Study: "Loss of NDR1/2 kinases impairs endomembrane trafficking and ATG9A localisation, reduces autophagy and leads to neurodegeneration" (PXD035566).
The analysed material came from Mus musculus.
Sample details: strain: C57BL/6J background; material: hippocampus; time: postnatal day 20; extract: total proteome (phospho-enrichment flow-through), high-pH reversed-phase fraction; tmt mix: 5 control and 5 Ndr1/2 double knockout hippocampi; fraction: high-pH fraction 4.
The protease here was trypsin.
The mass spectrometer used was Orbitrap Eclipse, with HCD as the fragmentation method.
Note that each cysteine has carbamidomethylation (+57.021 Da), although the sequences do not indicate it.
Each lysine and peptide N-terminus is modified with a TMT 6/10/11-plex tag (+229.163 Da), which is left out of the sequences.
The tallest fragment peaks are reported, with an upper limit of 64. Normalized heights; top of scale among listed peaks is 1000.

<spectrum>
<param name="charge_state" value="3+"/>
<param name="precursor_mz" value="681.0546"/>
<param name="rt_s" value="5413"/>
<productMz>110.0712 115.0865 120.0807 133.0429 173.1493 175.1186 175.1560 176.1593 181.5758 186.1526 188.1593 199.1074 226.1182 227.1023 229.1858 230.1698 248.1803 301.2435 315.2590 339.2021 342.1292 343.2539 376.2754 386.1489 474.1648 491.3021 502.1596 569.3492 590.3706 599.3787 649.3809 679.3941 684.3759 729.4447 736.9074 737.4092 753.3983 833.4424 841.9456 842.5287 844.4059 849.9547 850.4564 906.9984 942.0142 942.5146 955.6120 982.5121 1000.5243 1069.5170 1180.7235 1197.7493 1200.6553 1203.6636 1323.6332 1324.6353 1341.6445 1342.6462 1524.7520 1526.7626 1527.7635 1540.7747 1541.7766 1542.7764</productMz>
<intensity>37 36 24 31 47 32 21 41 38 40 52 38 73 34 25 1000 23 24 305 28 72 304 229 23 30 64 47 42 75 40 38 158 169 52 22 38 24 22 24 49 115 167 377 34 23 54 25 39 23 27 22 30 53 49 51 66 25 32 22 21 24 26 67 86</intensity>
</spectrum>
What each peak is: 376.2754 [y1], 491.3021 [y2], 590.3706 [y3], 1197.7493 [y8], 599.3787 [y8 2+], 679.3941 [y9 2+], 736.9074 [y10 2+], 849.9547 [y12 2+], 343.2539 [b1], 569.3492 [b3], 684.3759 [b4], 844.4059 [b5], 1069.5170 [b7], 833.4424 [b12 2+], 729.4447 [y4-NH3], 842.5287 [y5-NH3], 955.6120 [y6-NH3], 1180.7235 [y8-NH3], 315.2590 [a1], 339.2021 [internal PQL], 342.1292 [internal PED], 386.1489 [internal CPQ], 502.1596 [internal PEDC], 133.0429 [imm C(cam)], 230.1698 [tag ion], 737.4092 [y10 2+ M+1]
Proposed peptide: LPEDCPQLLRVDK [99%]
PTMs: only the fixed ones
Chemical formula: C84[13C]8H155N21[15N]2O26S
Theoretical neutral mass: 2040.1443 Da
Mass error: -1.2 ppm
Matched intensity: 64%
Backbone bonds with an ion: 8 of 12
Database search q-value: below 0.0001
Source protein: Plexin-A4 (Plxna4, Q80UG2)
Protein positions: 696-708
Neutral mass: 2040.142 Da
Residues the ladder does not order: P2-E3, P6-Q7, L8-R10